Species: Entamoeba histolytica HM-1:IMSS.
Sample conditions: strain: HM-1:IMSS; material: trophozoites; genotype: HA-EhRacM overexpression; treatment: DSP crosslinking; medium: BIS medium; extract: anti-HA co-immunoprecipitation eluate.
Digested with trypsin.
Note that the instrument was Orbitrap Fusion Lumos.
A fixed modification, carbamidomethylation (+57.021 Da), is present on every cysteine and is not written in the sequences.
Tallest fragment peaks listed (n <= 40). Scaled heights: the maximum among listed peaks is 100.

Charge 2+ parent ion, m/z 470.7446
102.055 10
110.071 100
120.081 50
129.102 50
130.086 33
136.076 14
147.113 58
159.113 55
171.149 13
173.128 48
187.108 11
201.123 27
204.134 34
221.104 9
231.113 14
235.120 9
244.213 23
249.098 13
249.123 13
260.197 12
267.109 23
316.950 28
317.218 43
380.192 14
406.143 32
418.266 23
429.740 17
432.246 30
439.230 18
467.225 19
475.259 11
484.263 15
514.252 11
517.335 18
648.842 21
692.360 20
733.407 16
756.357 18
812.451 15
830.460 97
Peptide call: EFM(ox)VTLGK
Confidence in the match: confident, 99%
Mods: oxidation on M3
Theoretical neutral mass: 939.4736 Da
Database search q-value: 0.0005
Source protein: Pleckstrin homology (PH) domain containing protein (EHI_117920, C4LYX6)
Location: 205-212
Observed mass: 939.475 Da
Assignments: a1 = 102.055, imm F = 120.081, y1-H2O = 129.102, y1-NH3 = 130.086, y1 = 147.113, y2-NH3 = 187.108, y4-NH3^2 = 201.123, y2 = 204.134, a2 = 249.123, y3 = 317.218, b3-H2O = 406.143, y4 = 418.266, y5 = 517.335